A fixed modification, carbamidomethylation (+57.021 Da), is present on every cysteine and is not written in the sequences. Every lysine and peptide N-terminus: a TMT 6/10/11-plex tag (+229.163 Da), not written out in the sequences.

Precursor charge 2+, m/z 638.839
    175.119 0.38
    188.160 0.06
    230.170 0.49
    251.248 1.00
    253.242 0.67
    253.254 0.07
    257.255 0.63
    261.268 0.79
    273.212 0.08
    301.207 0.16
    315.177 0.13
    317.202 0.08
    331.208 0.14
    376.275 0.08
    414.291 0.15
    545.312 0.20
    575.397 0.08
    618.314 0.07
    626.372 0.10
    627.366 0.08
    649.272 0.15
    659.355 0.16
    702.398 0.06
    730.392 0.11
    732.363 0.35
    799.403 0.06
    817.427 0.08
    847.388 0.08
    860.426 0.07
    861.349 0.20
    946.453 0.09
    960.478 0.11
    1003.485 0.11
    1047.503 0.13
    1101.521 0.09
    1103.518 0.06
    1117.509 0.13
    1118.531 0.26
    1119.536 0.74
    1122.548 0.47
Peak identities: 175.119 y1+, 230.170 intact tag, 317.202 b1+, 331.208 y3+, 545.312 b3+, 618.314 y6+, 659.355 b4+, 702.398 a5+, 730.392 b5+, 732.363 y7+, 799.403 b6-H2O+, 817.427 b6+, 847.388 y8+, 960.478 y9+, 1003.485 b8+
Putative peptide: SLDNASEGVR, 99%
PTMs: only the fixed ones | Chemical formula: C49[13C]4H90N15[15N]O20 | Theoretical neutral mass: 1275.6622 Da | Backbone bonds with an ion: 9 of 9 | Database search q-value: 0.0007 | Protein match: Uncharacterized protein (MGAL_10B052719, A0A8B6DFE7) | Organism: Mytilus galloprovincialis | Order not shown by the fragments: none

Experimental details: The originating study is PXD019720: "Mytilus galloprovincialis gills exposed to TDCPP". Species: Mytilus galloprovincialis. Recorded for this sample: run type: fraction series; material: gills; mixed conditions: control, solvent control (acetone) and TDCPP 10 µg/L at 7 and 28 days; extract: high pH reversed-phase peptide fraction; fraction: fraction 1. Proteins were cut into peptides with trypsin. The instrument used was LTQ Orbitrap Elite.